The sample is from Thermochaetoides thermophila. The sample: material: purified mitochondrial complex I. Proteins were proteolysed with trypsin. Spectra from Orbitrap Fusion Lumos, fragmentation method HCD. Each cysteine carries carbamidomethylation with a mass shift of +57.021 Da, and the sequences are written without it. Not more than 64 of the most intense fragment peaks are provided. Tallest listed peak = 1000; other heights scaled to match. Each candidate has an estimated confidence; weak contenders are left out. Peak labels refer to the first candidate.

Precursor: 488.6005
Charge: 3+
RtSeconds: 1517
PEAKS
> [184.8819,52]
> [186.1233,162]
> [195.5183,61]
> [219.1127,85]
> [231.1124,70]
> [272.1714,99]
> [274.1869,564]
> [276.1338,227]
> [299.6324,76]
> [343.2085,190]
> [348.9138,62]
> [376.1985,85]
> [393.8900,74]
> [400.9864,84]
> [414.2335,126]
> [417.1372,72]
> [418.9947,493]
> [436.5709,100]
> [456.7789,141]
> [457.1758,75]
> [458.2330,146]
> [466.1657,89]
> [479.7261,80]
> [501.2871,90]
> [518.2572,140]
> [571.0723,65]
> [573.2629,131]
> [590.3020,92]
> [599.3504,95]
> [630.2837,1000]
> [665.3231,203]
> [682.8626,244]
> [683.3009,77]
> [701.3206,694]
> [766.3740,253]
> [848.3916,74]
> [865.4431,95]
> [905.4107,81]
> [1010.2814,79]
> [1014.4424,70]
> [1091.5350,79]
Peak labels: y2 at 274.1869; b4 at 414.2335; y11^3 at 436.5709; y4 at 518.2572; y10^2 at 590.3020; b6 at 599.3504; y5 at 665.3231; y12^2 at 682.8626; y6 at 766.3740; y7 at 865.4431
Possible sequences:
- VGKEGKVTFEDVR | 99%
Modifications: none
Formula: C64H106N18O21
Calculated monoisotopic mass: 1462.7780 Da
Intensity explained: 28%
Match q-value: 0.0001
Neutral mass: 1462.780 Da
Residues whose order the peaks leave open: G5-K6, E10-D11, V12-R13